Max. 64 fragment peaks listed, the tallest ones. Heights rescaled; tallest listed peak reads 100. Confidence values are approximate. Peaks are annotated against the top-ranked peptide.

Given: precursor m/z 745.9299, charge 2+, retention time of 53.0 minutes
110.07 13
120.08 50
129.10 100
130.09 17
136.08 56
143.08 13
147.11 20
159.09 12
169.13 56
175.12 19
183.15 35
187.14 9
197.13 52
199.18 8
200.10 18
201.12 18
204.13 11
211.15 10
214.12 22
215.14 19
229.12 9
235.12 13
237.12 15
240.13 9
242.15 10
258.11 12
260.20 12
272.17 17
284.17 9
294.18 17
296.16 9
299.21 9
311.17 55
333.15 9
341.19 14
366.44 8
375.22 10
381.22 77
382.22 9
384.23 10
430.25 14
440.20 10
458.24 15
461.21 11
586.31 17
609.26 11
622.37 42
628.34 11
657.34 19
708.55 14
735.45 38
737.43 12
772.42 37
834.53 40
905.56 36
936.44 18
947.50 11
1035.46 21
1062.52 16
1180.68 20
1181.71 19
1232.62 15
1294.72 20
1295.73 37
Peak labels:
  147.11 y1
  284.17 y2
  381.22 y3
  622.37 y5
  735.45 y6
  834.53 y7
  905.56 y8
  1180.68 y10
  1294.72 y11
  197.13 b2
  311.17 b3
  458.24 b4
  586.31 b5
  657.34 b6
  129.10 y1-H2O
  130.09 y1-NH3
  169.13 a2
  430.25 a4
  737.43 parent-NH3^2+
  200.10 int. QA
  214.12 int. VN
  235.12 int. PH
  461.21 int. NFQA
  110.07 immonium H
  120.08 immonium F
Candidate sequences:
1. PVNFQAVLLQPHK - 0.99
Elemental formula: C70H111N19O17
Theoretical neutral mass: 1489.8405 Da
Explained intensity: 57%
Bond coverage: 10 of 12
From protein: V-type proton ATPase subunit C 2 (ATP6V1C2, Q8NEY4)
Residues: 358-370
Organism: Homo sapiens
Precursor neutral mass: 1489.845 Da

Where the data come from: The sample analysed here came from Homo sapiens. Fragmentation was done with HCD.